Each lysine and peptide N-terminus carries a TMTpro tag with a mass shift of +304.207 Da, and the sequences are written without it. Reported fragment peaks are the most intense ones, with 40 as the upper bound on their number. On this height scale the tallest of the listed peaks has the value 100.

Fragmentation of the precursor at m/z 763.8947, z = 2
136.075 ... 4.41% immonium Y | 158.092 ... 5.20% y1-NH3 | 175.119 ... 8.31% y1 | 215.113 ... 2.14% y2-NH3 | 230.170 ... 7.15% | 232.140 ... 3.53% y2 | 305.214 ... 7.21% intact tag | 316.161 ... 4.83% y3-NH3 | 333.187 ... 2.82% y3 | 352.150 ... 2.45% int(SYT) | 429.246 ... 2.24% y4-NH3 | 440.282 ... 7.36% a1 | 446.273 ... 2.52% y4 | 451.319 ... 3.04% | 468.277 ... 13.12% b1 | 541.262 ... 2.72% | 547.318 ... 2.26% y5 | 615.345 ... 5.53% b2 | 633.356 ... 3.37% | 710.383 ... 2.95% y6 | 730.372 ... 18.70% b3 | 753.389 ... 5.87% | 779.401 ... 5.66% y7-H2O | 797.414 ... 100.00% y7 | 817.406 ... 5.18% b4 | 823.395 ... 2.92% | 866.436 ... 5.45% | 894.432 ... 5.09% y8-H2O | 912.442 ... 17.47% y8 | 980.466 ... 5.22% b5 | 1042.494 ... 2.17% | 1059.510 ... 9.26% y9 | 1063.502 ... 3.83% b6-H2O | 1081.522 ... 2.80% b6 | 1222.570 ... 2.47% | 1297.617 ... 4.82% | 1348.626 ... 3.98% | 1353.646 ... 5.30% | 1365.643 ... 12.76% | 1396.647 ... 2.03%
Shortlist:
* YFN[Deamidated]SYTLTGR 0.99
Calculated monoisotopic mass: 1525.7737 Da
Matched intensity: 80%
Bonds covered: 9 of 9
Source protein: ATP synthase F(0) complex subunit k, mitochondrial (Atp5mk, Q78IK2)
Organism: Mus musculus
Measured neutral mass: 1525.775 Da

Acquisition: Derived from Mus musculus. Conditions of this sample: strain: C57BL/6J; genotype: wild type; mixed in run: ages 6, 15, 24 and 30 months. Enzyme: trypsin. MS/MS acquired on Orbitrap Fusion Lumos.